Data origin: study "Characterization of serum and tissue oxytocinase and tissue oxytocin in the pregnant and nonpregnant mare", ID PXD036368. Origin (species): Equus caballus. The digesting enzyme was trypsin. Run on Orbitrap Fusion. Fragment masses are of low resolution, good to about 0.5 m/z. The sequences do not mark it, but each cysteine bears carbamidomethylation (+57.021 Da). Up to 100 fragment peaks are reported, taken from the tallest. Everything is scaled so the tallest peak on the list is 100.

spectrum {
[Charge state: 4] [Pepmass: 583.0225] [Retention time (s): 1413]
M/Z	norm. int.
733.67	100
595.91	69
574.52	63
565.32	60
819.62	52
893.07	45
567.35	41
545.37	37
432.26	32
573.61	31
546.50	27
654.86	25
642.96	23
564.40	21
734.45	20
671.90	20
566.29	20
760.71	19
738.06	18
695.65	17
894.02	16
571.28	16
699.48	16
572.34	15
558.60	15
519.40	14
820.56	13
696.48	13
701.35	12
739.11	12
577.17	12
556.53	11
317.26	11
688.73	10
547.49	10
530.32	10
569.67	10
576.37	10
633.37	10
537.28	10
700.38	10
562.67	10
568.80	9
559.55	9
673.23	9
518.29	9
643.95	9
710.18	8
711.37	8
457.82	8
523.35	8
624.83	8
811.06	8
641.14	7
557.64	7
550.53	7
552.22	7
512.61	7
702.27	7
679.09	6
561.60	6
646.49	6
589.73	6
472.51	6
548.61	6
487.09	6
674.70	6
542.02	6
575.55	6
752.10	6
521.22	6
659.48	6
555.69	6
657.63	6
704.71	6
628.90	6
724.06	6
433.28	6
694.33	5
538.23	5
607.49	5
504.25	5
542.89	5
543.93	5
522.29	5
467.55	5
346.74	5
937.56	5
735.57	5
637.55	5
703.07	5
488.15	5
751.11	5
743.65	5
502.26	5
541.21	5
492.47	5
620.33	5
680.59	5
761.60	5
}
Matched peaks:
- 595.91: b15^3
- 819.62: b14^2
- 893.07: b15^2
- 545.37: y5
- 432.26: y4
- 738.06: b13^2
- 317.26: y3
- 673.23: b12^2
- 433.28: y4 isotope
Peptide call: LDNCHSTPIHVAEYM(ox)LDAAR
Confidence in the match: 98%
Molecular formula: C98H153N29O33S2; Calculated mass: 2328.0627 Da; Intensity explained: 20%; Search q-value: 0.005; Organism: Equus caballus